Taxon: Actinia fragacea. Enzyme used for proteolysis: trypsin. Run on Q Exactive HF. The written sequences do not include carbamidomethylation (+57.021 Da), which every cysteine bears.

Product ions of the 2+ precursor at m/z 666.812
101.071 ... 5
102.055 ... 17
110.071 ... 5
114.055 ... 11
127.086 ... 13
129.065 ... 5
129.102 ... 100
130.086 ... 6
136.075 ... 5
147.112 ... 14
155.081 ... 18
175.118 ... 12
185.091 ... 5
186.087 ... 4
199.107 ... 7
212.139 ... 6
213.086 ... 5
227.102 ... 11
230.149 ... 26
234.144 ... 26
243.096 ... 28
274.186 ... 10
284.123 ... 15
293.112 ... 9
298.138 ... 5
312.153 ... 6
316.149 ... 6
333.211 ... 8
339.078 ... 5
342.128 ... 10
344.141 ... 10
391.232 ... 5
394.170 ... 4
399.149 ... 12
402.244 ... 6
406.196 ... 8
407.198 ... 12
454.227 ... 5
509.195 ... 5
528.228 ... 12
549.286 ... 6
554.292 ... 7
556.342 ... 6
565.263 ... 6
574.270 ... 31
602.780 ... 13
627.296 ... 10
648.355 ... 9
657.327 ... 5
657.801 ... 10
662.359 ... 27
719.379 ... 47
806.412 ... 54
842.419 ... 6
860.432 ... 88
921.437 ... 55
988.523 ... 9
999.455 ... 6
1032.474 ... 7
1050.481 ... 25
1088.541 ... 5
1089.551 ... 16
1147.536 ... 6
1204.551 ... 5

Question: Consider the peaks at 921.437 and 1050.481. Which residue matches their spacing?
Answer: Measured gap 129.044 versus residue mass 129.043: a match to glutamate (E).

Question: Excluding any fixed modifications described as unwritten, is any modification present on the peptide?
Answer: No, nothing to report.

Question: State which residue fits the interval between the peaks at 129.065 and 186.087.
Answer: Here the gap is 57.022, a match for glycine (G) with its residue mass of 57.021.

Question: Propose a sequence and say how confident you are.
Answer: GAGPEDSGPYQVR
Chance of being right: 0.99

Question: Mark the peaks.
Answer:
  101.071 a(2)+
  102.055 imm(E)
  129.065 b(2)+
  136.075 imm(Y)
  175.118 y(1)+
  186.087 b(3)+
  274.186 y(2)+
  284.123 internal-GPE
  342.128 internal-PED
  394.170 b(5)-H2O+
  399.149 internal-GPED
  402.244 y(3)+
  509.195 b(6)-H2O+
  565.263 y(10)-H2O++
  574.270 y(10)++
  602.780 y(11)++
  657.801 precursor-H2O++
  662.359 y(5)+
  719.379 y(6)+
  806.412 y(7)+
  921.437 y(8)+
  1032.474 y(9)-H2O+
  1050.481 y(9)+
  1147.536 y(10)+
  1204.551 y(11)+

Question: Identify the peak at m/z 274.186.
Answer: Identity of m/z 274.186: y(2)+ - the last 2 residues (VR), charge 1+.

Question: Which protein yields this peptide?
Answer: Titin-like isoform X3 (LOC116288075, A0A6P8HDK5, Actinia tenebrosa), residues 3704 to 3716.

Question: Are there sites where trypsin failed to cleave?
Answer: None present.